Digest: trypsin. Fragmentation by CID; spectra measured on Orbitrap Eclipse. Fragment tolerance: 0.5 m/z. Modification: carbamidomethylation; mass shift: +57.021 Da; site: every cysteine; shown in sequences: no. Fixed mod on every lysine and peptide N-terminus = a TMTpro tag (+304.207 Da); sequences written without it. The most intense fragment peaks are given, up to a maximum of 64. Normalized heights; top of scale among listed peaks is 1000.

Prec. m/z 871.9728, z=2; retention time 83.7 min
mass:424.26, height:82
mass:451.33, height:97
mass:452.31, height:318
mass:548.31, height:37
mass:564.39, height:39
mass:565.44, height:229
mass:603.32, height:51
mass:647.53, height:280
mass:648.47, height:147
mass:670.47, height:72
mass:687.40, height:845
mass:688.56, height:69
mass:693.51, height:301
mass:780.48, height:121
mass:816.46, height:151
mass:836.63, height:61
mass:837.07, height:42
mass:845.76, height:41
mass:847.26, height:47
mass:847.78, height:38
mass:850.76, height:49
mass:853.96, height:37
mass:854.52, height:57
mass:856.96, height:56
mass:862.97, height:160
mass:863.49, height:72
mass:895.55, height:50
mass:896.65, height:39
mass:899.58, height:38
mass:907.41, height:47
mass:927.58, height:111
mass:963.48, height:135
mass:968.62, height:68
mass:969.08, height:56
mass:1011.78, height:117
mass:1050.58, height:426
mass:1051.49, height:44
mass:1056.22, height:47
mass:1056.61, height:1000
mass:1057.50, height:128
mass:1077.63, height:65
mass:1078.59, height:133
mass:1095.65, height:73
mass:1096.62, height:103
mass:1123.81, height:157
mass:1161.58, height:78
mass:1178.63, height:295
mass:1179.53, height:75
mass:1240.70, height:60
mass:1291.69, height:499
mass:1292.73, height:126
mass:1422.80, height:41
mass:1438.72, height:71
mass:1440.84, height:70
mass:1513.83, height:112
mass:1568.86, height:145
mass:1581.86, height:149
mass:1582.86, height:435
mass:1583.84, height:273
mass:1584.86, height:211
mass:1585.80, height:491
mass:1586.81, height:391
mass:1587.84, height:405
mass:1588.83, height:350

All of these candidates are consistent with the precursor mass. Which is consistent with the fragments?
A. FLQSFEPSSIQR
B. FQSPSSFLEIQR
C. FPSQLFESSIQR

Option: A; peptide: FLQSFEPSSIQR. Ion matches (b and y): 15 for A, 4 for B and 5 for C.

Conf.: 99%
Explained peaks:
mz,ion
424.26,a1
452.31,b1
565.44,b2
670.47,y6-NH3
687.40,y6
688.56,y6 isotope
693.51,b3
780.48,b4
816.46,y7
862.97,parent-H2O++
899.58,a5
927.58,b5
963.48,y8
1050.58,y9
1051.49,y9 isotope
1056.61,b6
1057.50,b6 isotope
1161.58,y10-NH3
1178.63,y10
1179.53,y10 isotope
1240.70,b8
1291.69,y11
1292.73,y11 isotope
1422.80,b10-H2O
1440.84,b10
1568.86,b11